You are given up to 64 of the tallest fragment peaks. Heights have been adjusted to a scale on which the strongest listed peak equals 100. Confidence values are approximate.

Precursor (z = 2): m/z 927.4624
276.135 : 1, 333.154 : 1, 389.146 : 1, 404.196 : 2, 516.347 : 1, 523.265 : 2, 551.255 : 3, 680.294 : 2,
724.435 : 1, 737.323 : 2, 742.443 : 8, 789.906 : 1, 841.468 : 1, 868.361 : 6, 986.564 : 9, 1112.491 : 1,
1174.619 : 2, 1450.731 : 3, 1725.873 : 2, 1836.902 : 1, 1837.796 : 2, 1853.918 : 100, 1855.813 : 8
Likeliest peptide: AGFQFEGMPFPEQLKK [near certain]
Mass error: -4.3 ppm; Backbone bonds with an ion: 9 of 15; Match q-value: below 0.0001; Source protein: ROK family protein (Amuc_0590, B2UPF0); Residues: 349-364; Observed mass: 1852.910 Da
Annotation:
276.135 : 1 (b3), 333.154 : 1 (GFQ internal), 389.146 : 1 (unassigned), 404.196 : 2 (b4), 516.347 : 1 (y4), 523.265 : 2 (a5), 551.255 : 3 (b5), 680.294 : 2 (b6),
724.435 : 1 (y6-H2O), 737.323 : 2 (b7), 742.443 : 8 (y6), 789.906 : 1 (y13^2+), 841.468 : 1 (unassigned), 868.361 : 6 (b8), 986.564 : 9 (y8), 1112.491 : 1 (b10),
1174.619 : 2 (y10), 1450.731 : 3 (y12), 1725.873 : 2 (y14), 1836.902 : 1 (unassigned), 1837.796 : 2 (unassigned), 1853.918 : 100 (precursor), 1855.813 : 8 (unassigned)

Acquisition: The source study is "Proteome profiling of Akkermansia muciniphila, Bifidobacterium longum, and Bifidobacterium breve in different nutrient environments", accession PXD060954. organism=Akkermansia muciniphila ATCC BAA-835. The sample: strain: ATCC BAA-835; treatment: monoculture; medium: BHI base medium; material: cell pellet; time: 24 h. The digesting enzyme was trypsin. The peptides were measured on timsTOF Pro.